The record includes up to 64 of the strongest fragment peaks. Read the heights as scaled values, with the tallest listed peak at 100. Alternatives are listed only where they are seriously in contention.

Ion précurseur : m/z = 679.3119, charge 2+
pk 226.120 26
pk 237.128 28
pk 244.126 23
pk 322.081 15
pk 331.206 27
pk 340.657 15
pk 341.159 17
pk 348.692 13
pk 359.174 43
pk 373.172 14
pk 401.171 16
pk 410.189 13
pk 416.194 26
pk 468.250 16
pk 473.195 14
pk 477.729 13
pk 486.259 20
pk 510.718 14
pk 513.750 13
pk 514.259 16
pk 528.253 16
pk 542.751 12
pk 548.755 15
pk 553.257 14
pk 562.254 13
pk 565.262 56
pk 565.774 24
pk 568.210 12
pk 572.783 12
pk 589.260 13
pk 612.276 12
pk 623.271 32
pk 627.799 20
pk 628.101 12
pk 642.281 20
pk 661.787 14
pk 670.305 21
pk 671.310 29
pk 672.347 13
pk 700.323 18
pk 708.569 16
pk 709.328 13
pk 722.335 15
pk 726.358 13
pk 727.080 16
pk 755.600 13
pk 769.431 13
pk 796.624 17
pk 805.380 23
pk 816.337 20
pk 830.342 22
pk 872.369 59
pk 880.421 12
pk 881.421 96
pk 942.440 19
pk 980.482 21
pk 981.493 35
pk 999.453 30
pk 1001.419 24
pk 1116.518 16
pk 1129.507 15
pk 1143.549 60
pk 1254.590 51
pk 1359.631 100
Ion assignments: 359.174: y3 | 373.172: internal DKE | 416.194: y4 | 468.250: b4-H2O | 486.259: b4 | 548.755: b10^2 | 553.257: y5 | 565.262: y10^2 | 670.305: precursor-H2O^2 | 700.323: y6 | 805.380: b7 | 872.369: y8 | 942.440: b8 | 999.453: b9 | 1001.419: y9 | 1129.507: y10
Peptide call: IDKEGDFHGPWG (0.99)
Chemical formula: C62H84N16O19; Calculated mass: 1356.6099 Da; Precursor error: -0.5 ppm; Matched intensity: 28%; Cleavages seen: 8 of 11; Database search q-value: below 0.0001; Protein's organism: Brucella abortus; Observed mass: 1356.609 Da

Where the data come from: This one is from Brucella abortus. Sample conditions: material: cell lysate; extract: Strep-tag affinity pull-down of MpcA (MagStrep XT beads). The sample was digested using trypsin. Spectrometer: timsTOF Pro.